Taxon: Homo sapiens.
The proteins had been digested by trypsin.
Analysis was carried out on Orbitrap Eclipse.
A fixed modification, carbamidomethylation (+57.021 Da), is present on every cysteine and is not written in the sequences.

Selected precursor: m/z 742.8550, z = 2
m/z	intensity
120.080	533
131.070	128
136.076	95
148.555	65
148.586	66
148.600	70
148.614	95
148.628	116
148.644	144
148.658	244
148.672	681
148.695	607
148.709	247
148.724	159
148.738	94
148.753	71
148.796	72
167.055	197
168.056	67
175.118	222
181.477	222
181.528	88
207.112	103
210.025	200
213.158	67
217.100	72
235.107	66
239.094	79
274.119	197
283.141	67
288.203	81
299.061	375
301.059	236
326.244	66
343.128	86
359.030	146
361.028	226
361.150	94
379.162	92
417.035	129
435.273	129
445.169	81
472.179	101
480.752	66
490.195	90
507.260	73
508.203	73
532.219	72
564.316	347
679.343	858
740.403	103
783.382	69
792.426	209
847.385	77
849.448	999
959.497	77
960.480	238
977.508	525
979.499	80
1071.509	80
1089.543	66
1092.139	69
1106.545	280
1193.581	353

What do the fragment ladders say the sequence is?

The precursor, m/z 742.8550 with charge state 2+, has neutral mass 1483.695 Da.

y series (read from the C-terminus; start 19.018, water plus a proton):
y1 175.118: +156.100 = R
y2 288.203: +113.085 = L/I
y3 435.273: +147.070 = F
y4 564.316: +129.043 = E
y5 679.343: +115.027 = perhaps D
y6 792.426: +113.083 = L/I
y7 849.448: +57.022 = G
y8 977.508: +128.060 = Q
y9 1106.545: +129.037 = E
y10 1193.581: +87.036 = S
Gap between the last y ion and the whole peptide (MH+): 291.12 = a mass that would fit Q + Y

Reading from the N-terminal end, the b series starts at a proton (1.007):
b? 379.162: +378.155 = an unread stretch
b? 508.203: +129.041 = E

From these steps alone: <gap 291.12>SEQGL<gap 115.027>EFLR. Leu and Ile weigh the same, so both are written L.

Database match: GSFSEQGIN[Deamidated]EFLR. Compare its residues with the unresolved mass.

291.12 Da is GSF, whose residues add up to 291.122.
115.027 Da is N[Deamidated], whose residues add up to 115.027.
Calculated mass 1483.694 Da; observed 1483.695 Da.

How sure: 0.99
Peak assignments:
175.118 y1
288.203 y2
435.273 y3
564.316 y4
679.343 y5
792.426 y6
849.448 y7
977.508 y8
1106.545 y9
1193.581 y10
379.162 b4
508.203 b5
959.497 y8-H2O
960.480 y8-NH3
274.119 b3-H2O
361.150 b4-H2O
490.195 b5-H2O
207.112 int. SF-CO
235.107 int. SF
120.080 immonium F